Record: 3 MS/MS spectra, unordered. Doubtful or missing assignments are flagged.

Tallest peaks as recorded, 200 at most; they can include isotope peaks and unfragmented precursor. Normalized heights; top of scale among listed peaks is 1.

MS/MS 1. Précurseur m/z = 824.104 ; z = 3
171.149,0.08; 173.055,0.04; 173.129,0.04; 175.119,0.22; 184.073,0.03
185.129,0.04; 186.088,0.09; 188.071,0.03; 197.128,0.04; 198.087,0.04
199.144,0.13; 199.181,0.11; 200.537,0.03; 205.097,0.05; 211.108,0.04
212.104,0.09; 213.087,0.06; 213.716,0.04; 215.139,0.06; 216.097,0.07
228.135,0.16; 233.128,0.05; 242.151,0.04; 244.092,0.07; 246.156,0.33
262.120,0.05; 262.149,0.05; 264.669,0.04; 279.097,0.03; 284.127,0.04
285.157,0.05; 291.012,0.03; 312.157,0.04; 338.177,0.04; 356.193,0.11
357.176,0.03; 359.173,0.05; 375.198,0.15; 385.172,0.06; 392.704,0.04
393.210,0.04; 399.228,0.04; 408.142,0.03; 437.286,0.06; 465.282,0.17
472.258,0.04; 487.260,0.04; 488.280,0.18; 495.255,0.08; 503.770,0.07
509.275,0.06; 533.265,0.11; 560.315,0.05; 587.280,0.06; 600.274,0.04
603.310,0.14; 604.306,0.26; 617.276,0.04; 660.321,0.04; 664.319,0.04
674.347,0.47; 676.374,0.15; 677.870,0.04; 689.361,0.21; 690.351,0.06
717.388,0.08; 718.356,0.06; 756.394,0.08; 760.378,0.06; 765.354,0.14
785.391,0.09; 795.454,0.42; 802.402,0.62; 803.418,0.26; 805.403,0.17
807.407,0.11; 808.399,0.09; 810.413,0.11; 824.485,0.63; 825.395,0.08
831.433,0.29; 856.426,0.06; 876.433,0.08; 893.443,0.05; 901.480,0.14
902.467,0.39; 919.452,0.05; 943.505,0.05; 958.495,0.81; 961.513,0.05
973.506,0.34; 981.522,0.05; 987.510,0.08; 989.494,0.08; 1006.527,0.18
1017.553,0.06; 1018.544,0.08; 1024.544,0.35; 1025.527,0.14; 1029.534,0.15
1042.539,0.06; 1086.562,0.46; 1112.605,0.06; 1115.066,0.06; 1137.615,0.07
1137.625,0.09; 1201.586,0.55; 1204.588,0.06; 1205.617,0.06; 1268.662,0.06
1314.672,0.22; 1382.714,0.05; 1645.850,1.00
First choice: LNQ[Deamidated]VAYLGHSAGGLLAANLAAASER via the M+2 peak, probability 0.75; alternatively LNQVAYLGHSAGGLLAANLAAASER via the M+3 peak, probability 0.10
Either deamidation, or the instrument picked a heavier isotope.
Fragment assignments, assuming the first: 175.119: y1 | 533.265: y5 | 604.306: y6 | 717.388: y7 | 831.433: y8 | 902.467: y9 | 973.506: y10 | 487.260: y10++ | 228.135: b2 | 357.176: b3 | 690.351: b6 | 803.418: b7 | 1382.714: b14 | 587.280: y6-NH3 | 211.108: b2-NH3 | 509.275: b5-H2O

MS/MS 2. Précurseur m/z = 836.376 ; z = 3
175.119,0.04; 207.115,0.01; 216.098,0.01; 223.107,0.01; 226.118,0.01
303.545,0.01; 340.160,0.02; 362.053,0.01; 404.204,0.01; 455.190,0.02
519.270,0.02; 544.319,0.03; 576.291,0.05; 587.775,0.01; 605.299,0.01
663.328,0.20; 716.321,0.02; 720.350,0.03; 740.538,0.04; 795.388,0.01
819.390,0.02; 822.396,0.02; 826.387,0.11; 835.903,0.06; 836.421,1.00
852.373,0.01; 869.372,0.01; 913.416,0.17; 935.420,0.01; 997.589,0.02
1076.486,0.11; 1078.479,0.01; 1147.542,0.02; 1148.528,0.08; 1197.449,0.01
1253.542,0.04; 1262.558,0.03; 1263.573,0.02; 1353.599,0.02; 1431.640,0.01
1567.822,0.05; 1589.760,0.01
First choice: [Carbamidomethyl]-KLEEYPQNDADAYSYSGALC[Carbamidomethyl]R, probability 0.35; alternatively KLE[Carbamidomethyl]EYPQNDADAYSYSGALC[Carbamidomethyl]R, probability 0.15; alternatively KLEE[Carbamidomethyl]YPQNDADAYSYSGALC[Carbamidomethyl]R, probability 0.15; alternatively K[Carbamidomethyl]LEEYPQNDADAYSYSGALC[Carbamidomethyl]R, probability 0.05
Same sequence; the site is what is uncertain.
Fragment assignments, assuming the first: 175.119: y1 | 519.270: y4 | 576.291: y5 | 663.328: y6 | 826.387: y7 | 913.416: y8 | 1076.486: y9 | 1147.542: y10 | 1262.558: y11 | 720.350: b5 | 587.775: b9++ | 1431.640: b12 | 716.321: b12++ | 1078.479: b19-NH3++ | 216.098: int SGA | 226.118: int PQ | 340.160: int PQN | 455.190: int PQND | 1263.573: y11 isotope

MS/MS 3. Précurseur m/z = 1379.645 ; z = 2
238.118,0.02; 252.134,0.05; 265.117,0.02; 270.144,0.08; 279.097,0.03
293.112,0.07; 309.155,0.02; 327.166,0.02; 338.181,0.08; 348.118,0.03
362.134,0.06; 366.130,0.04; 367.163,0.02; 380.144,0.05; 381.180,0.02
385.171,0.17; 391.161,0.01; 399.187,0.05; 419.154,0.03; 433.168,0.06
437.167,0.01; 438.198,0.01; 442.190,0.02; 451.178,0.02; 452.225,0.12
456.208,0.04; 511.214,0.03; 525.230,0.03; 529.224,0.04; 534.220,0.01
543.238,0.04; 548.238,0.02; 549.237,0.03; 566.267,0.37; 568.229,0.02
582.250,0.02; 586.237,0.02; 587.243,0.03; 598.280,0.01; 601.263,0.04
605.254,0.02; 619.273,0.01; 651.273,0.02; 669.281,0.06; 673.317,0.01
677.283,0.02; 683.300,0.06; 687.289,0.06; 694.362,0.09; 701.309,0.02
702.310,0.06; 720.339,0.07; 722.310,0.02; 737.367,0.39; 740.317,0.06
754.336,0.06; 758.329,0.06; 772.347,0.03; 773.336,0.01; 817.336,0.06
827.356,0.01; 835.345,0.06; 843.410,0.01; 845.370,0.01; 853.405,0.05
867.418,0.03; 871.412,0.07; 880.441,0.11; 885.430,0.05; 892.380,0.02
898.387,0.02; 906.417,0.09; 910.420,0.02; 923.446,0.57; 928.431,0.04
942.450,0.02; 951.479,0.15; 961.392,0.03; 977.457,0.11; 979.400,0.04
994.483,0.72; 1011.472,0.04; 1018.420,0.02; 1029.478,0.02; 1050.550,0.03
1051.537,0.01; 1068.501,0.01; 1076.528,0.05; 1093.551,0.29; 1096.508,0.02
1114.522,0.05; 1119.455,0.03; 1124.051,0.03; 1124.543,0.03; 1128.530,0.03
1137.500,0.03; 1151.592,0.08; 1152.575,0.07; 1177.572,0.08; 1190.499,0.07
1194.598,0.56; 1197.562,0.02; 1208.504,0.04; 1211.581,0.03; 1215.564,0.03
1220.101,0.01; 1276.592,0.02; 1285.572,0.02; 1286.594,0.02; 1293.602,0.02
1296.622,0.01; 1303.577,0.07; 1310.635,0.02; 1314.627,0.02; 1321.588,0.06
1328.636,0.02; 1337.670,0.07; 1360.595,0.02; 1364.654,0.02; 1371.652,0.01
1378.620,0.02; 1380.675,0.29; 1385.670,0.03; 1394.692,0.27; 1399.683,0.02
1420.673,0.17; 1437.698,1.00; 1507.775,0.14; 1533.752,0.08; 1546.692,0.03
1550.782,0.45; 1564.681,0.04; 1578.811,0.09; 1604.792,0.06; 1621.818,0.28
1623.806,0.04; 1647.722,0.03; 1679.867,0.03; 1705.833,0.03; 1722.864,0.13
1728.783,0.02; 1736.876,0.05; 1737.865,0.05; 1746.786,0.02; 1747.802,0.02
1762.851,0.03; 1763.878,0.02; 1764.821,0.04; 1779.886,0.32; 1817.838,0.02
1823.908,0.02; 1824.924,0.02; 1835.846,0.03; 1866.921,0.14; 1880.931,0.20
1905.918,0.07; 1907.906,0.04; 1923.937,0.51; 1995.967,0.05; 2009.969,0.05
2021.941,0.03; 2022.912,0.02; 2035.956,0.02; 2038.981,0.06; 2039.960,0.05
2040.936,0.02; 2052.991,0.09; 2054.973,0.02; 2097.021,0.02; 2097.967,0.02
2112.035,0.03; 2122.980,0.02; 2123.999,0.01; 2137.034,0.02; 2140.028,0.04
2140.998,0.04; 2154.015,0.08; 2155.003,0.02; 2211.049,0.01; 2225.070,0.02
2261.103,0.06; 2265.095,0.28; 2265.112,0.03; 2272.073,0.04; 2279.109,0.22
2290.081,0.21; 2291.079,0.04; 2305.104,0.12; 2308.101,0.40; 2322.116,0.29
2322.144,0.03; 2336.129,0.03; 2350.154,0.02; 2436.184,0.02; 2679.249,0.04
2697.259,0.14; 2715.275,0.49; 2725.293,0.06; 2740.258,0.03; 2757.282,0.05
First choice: YDSAPATD[Carbamidomethyl]GSGTALGWTVAWKNNYR, probability 0.70
Fragment assignments: 338.181: y2 | 452.225: y3 | 566.267: y4 | 694.362: y5 | 880.441: y6 | 951.479: y7 | 1050.550: y8 | 1151.592: y9 | 1337.670: y10 | 1394.692: y11 | 1507.775: y12 | 1578.811: y13 | 1679.867: y14 | 1736.876: y15 | 1823.908: y16 | 1880.931: y17 | 2052.991: y18 | 2154.015: y19 | 2225.070: y20 | 2322.116: y21 | 279.097: b2 | 366.130: b3 | 437.167: b4 | 534.220: b5 | 605.254: b6 | 549.237: y4-NH3 | 2035.956: y18-NH3 | 2305.104: y21-NH3 | 348.118: b3-H2O | 419.154: b4-H2O | 587.243: b6-H2O | 252.134: int PAT-H2O | 270.144: int PAT | 327.166: int SAPA | 442.190: int PATD[Carbamidomethyl] | 1824.924: y16 isotope | 2155.003: y19 isotope

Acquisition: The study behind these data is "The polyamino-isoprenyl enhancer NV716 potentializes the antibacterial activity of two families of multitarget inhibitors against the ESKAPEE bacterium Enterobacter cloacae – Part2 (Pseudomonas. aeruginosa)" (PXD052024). This one is from Pseudomonas aeruginosa BWHPSA046. The proteins underwent trypsin digestion. Instrument of acquisition: Q Exactive Plus. The peak lists were processed by MaxQuant, which moves fragments of known charge to their 1+ m/z.